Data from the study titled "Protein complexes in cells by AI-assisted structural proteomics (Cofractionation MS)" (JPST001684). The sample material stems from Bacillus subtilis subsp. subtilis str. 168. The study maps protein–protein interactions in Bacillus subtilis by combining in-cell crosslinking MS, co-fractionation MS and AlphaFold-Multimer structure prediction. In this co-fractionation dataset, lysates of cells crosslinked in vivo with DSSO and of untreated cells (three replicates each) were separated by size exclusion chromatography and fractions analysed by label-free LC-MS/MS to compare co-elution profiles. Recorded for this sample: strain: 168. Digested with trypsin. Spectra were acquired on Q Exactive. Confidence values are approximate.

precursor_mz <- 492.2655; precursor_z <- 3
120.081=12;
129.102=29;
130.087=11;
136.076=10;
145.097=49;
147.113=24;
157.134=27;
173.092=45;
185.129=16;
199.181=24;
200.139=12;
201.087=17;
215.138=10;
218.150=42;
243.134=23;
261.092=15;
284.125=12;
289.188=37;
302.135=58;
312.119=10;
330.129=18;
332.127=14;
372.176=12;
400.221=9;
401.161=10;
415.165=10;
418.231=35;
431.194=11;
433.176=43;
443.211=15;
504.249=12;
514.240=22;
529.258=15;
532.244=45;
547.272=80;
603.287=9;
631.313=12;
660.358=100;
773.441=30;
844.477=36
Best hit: TAEMVVAIIEEAAK
Conf.: 99%
Runners-up: none in contention
Modifications: none
Precursor mass error: -0.1 ppm
Intensity explained: 91%
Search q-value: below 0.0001
Protein: Uncharacterized protein YqjE (yqjE, P54542)
Location: 358-371
Measured neutral mass: 1473.775 Da
Order taken from the database: T1-A2
Fragment annotation: 129.10 [y1-H2O], 130.09 [y1-NH3], 145.10 [y3^2], 147.11 [y1], 157.13 [internal AI-CO], 173.09 [b2], 185.13 [internal AI], 200.14 [y2-H2O], 201.09 [internal AE], 215.14 [internal IE-CO], 218.15 [y2], 243.13 [internal IE], 261.09 [internal EM], 284.13 [b3-H2O], 289.19 [y3], 302.14 [b3], 312.12 [internal EEA-H2O], 330.13 [internal EEA], 332.13 [internal AEM], 372.18 [internal IEE], 400.22 [y4-H2O], 415.17 [b4-H2O], 418.23 [y4], 431.19 [internal AEMV], 433.18 [b4], 443.21 [internal IEEA], 504.25 [a5], 529.26 [y5-H2O], 532.24 [b5], 547.27 [y5], 631.31 [b6], 660.36 [y6], 773.44 [y7], 844.48 [y8]